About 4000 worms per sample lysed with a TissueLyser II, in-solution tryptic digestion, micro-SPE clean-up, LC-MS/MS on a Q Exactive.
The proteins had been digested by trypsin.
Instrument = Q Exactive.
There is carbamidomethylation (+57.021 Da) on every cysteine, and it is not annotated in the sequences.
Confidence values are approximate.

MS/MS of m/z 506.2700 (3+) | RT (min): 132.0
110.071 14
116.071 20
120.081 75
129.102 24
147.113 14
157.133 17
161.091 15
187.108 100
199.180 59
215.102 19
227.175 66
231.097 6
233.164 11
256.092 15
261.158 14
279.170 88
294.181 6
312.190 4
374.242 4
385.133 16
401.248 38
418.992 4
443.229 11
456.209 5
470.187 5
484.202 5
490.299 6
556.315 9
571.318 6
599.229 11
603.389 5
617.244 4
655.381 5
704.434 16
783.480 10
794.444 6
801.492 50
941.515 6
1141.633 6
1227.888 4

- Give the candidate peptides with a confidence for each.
  DVDGTEVPTLMLVK (confidence 0.99)

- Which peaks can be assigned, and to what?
  147.113	y1
490.299	y4
603.389	y5
704.434	y6
801.492	y7
401.248	y7(2+)
215.102	b2
617.244	b6
129.102	y1-H2O
783.480	y7-H2O
470.187	b5-H2O
599.229	b6-H2O
187.108	a2
294.181	PTL-H2O internal
312.190	PTL internal
443.229	PTLM internal
556.315	PTLML internal
655.381	PTLMLV internal

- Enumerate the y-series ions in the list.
  y1, y4, y5, y6 and y7.

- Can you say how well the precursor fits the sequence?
  The computed m/z is 506.2691; the error is therefore +1.8 ppm.

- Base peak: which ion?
  The ion observed at m/z 187.108 is a2. It represents the first 2 residues (DV), charge 1+, minus CO.